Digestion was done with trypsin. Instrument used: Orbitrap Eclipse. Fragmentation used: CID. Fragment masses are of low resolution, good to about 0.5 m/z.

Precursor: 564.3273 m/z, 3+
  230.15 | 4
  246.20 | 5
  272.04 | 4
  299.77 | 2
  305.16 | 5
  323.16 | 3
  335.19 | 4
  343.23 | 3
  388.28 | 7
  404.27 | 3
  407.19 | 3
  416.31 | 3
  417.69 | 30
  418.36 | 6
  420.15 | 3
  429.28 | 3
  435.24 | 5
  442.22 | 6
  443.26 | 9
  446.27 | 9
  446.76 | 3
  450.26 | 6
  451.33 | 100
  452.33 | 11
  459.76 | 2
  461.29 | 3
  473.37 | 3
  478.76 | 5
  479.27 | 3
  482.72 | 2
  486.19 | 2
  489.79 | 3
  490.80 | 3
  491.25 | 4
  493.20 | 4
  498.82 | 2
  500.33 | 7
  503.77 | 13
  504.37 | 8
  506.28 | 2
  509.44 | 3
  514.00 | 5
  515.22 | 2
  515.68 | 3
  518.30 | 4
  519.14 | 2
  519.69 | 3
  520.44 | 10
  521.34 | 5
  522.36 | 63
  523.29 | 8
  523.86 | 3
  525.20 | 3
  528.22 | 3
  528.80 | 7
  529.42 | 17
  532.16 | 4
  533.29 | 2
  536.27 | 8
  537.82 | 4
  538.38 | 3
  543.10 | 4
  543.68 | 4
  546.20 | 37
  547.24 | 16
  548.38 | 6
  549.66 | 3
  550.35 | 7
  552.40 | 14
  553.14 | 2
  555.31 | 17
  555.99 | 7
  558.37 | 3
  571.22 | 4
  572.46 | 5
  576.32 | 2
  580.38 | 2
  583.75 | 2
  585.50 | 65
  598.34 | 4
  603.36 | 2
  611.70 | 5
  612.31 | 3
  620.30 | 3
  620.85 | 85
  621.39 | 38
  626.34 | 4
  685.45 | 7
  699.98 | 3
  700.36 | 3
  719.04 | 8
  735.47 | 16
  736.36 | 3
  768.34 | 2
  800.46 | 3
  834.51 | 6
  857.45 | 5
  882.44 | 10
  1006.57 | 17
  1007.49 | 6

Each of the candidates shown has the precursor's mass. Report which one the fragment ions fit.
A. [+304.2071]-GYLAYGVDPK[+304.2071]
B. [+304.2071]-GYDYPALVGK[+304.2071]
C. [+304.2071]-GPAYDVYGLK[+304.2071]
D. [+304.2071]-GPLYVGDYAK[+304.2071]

Final answer: D, [+304.2071]-GPLYVGDYAK[+304.2071].

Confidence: secure
Peak annotations:
ion	m/z
b5²⁺	417.69
b6²⁺	446.27
y1	451.33
y1 isotope	452.33
b7²⁺	503.77
y2	522.36
y2 isotope	523.29
b3	572.46
b8²⁺	585.50
b9²⁺	620.85
y3	685.45
b4	735.47
b4 isotope	736.36
y4	800.46
b5	834.51
y5	857.45
b7	1006.57
b7 isotope	1007.49